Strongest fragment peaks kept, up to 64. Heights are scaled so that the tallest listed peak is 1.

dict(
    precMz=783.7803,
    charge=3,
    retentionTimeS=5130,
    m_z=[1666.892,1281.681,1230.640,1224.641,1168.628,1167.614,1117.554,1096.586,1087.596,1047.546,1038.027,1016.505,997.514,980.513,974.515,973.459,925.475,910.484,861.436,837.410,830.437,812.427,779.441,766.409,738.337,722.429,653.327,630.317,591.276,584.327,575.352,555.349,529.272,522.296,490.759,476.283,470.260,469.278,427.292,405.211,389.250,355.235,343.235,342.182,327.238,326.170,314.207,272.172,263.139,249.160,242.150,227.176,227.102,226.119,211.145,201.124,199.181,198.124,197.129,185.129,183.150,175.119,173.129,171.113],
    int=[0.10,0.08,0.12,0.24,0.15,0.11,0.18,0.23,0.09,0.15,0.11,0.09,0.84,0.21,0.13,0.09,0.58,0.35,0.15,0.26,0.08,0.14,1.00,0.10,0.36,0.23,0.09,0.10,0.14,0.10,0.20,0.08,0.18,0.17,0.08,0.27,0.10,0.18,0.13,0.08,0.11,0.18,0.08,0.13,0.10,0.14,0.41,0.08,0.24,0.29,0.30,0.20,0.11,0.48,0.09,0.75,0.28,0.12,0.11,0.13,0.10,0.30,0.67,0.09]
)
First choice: TVIIQKPTLSTAVSMGFVSTIR (confident, 99%)
Precursor mass error: +2.3 ppm; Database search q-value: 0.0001; From protein: Peptidase, M16 (Pitrilysin) family (MXAN_2091, Q1DAK3); Protein positions: 285-306; Protein's organism: Myxococcus xanthus; Stretches of unproven order: T1-V2, P7-T11, G16-F17, T20-I21
Fragment matches: AV internal 171.113, a2 173.129, y1 175.119, II-CO internal 199.181, b2 201.124, II internal 227.176, IQ internal 242.150, b3 314.207, IIQ internal 355.235, y3 389.250, b4 427.292, y4 476.283, b5 555.349, y5 575.352, y7 779.441, y8 910.484, y9 997.514, y10 1096.586, y11 1167.614, y16 1666.892

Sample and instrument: Material from Myxococcus xanthus DK 1622 was analysed. Sample details: strain: DK1622 derivative. Enzyme used for proteolysis: trypsin. Measurements were performed with Q Exactive as the instrument.